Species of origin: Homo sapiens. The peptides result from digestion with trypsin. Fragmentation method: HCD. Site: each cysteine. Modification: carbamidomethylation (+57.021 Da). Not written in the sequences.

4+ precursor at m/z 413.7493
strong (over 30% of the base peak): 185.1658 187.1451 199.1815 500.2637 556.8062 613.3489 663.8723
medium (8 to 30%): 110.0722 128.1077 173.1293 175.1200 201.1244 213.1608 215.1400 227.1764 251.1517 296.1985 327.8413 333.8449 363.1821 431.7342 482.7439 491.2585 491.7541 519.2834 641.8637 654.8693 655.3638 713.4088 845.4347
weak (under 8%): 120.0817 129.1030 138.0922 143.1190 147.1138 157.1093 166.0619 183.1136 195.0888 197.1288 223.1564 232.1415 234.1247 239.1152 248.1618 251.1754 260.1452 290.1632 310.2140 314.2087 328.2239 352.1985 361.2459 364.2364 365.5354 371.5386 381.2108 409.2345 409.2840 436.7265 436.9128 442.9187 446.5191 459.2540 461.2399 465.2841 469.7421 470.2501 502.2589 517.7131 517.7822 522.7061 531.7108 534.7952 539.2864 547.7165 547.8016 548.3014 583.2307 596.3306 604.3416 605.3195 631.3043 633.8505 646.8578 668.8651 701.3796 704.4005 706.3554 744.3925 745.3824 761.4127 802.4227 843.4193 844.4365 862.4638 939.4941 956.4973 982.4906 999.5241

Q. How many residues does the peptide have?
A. A total of 14 residues.

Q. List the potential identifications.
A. ILVTLLHTLERMGR
Match probability: 99%

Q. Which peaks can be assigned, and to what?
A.
- y11 2+, 663.87
- y9 2+, 556.81
- y8 2+, 500.26
- a2, 199.18
- y10 2+, 613.35
- internal TL-CO, 187.15
- internal LV-CO, 185.17
- y7 2+, 431.73
- y8-H2O 2+, 491.26
- y8 3+, 333.84
- Imm-H, 110.07
- internal LVT-H2O, 296.20
- b2, 227.18
- y8-NH3 2+, 491.75
- internal TL, 215.14
- internal VT-CO, 173.13
- internal LH, 251.15
- y11-NH3 2+, 655.36
- y7-NH3, 845.43
- y3, 363.18
- y12 2+, 713.41
- y11-H2O 2+, 654.87
- internal VT, 201.12
- y1, 175.12
- y4, 519.28
- internal LV, 213.16
- y9 3+, 371.54
- internal VT-H2O, 183.11
- y9-H2O 2+ M+1, 548.30
- y9-H2O 2+, 547.80
- y10 3+, 409.23
- internal HT, 239.12
- y7, 862.46
- y11 3+, 442.92
- y4 2+, 260.15
- y6-NH3, 744.39
- y10-H2O 2+, 604.34
- internal LVT, 314.21
- y6 2+, 381.21
- y6, 761.41
- y5-NH3, 631.30
- internal TLLH, 465.28
- y4-NH3, 502.26
- internal LH-CO, 223.16
- y8-NH3, 982.49
- y12-H2O 2+, 704.40
- internal LLH, 364.24
- y2, 232.14
- y1-H2O, 157.11
- internal TL-H2O, 197.13
- internal LHT, 352.20
- b4-H2O, 409.28
- internal TLL-H2O, 310.21
- y8, 999.52
- internal TLL, 328.22

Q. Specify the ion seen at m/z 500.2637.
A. m/z 500.2637, ion y8 2+, the last 8 residues (HTLERMGR), charge 2+.